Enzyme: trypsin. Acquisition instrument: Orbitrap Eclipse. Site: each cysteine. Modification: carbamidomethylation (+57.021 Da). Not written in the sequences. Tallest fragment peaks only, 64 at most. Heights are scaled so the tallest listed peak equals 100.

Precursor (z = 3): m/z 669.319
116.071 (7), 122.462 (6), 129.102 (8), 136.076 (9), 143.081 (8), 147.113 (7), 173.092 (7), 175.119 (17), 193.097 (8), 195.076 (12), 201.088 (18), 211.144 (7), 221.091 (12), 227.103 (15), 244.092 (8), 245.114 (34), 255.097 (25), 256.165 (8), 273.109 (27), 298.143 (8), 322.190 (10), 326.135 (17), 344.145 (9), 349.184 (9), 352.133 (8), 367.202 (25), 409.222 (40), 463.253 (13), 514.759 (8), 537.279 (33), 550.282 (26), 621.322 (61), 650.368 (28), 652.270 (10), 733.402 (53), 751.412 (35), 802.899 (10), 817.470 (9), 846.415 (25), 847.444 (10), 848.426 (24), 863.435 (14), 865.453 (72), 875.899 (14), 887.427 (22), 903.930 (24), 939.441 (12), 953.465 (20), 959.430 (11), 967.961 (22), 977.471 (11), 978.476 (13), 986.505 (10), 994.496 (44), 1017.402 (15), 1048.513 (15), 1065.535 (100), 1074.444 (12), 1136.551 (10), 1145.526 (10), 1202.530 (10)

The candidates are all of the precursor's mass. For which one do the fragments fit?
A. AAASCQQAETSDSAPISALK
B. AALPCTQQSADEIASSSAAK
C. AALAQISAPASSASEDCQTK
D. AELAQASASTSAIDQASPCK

B fits best. Matching b and y ions: 3 for A, 11 for B, 5 for C and 3 for D.

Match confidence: 99%
Matched peaks:
  129.10 y1-H2O
  143.08 b2
  147.11 y1
  256.17 b3
  463.25 y5
  550.28 y6
  621.32 y7
  846.42 y9-NH3
  863.44 y9
  875.90 y17++
  939.44 b9-H2O
  959.43 y19-NH3++
  967.96 y19++
  978.48 y10
  1136.55 y12